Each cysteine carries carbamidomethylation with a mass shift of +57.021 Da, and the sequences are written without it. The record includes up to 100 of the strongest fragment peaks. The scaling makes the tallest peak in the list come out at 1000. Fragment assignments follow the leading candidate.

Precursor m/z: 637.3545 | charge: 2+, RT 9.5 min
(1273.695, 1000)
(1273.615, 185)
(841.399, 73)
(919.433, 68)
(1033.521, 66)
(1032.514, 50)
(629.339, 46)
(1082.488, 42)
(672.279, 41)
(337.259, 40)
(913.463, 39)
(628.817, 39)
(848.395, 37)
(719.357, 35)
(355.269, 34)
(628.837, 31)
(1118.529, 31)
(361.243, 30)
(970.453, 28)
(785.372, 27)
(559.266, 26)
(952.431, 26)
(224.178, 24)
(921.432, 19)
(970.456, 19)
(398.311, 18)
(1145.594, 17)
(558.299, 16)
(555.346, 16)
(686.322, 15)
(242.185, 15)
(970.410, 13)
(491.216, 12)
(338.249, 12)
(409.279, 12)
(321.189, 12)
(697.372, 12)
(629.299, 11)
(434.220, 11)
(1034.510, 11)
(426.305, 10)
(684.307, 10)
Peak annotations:
- y3, 361.243
- y6, 719.357
- y7, 848.395
- y8, 919.433
- y9, 1032.514
- y10, 1145.594
- b2, 242.185
- b3, 355.269
- b4, 426.305
- b5, 555.346
- b8, 913.463
- b3-H2O, 337.259
- b4-NH3, 409.279
- a4, 398.311
- p-NH3(2+), 628.837
- p, 1273.695
- p-NH3(2+) isotope, 629.339
Plausible peptides:
1) KIIAENEDITK, secure, 99%
Modifications: none; Calculated monoisotopic mass: 1272.6925 Da; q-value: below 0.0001; From protein: Suppressor of yeast profilin deletion (SYP1, P25623); Location: 59-69; Protein's organism: Saccharomyces cerevisiae

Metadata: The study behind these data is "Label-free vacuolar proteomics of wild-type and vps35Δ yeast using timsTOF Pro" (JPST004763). The sample is from Saccharomyces cerevisiae. Conditions of this sample: strain: BY4741; material: isolated vacuoles; genotype: vps35 deletion; time: stationary phase. The protease here was trypsin. Which instrument? timsTOF Pro.